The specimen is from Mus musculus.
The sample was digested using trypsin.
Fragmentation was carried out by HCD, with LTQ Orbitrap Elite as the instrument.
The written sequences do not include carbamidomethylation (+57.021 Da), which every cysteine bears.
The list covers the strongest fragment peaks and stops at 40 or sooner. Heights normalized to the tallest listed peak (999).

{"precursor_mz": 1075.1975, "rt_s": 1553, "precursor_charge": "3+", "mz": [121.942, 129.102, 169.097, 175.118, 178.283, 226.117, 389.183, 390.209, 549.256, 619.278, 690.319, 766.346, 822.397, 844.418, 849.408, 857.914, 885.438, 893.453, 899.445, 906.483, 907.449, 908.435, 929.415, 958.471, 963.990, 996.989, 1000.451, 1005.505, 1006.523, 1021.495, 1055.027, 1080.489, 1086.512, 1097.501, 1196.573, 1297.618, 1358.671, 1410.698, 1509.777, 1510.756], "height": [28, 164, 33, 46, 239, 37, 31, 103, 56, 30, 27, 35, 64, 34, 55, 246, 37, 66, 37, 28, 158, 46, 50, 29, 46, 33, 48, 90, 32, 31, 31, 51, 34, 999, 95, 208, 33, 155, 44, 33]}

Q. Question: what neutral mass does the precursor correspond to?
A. Take the m/z, subtract 1.00728, multiply what remains by 3, and you get 3222.571 Da.

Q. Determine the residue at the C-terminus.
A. That is arginine (R).

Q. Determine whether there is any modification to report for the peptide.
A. No modifications to list.

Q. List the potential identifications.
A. MKETAEAFLGHNVTNAVITVPAYFNDSQR (prob. 0.99)

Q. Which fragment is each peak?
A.
169.10: PA internal
175.12: y1+
389.18: b3+
390.21: y3+
549.26: y9++
619.28: y5+
690.32: b6+
766.35: y6+
822.40: b15++
849.41: b16-NH3++
857.91: b16++
907.45: b17++
908.44: b8+
929.42: y7+
963.99: b18++
1000.45: y8+
1005.51: b19-H2O++
1021.50: b9+
1055.03: b20-H2O++
1080.49: y9-NH3+
1097.50: y9+
1196.57: y10+
1297.62: y11+
1358.67: y25-H2O++
1410.70: y12+
1509.78: y13+

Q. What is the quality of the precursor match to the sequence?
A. theoretical_mz=1075.1995; error=-1.9 ppm.

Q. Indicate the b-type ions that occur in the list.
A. b3, b6, b8, b9, b15, b16, b17 and b18.

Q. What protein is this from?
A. Heat shock 70 kDa protein 1-like (Hspa1l, P16627), residues 129 to 157 (shared; other genes: 2).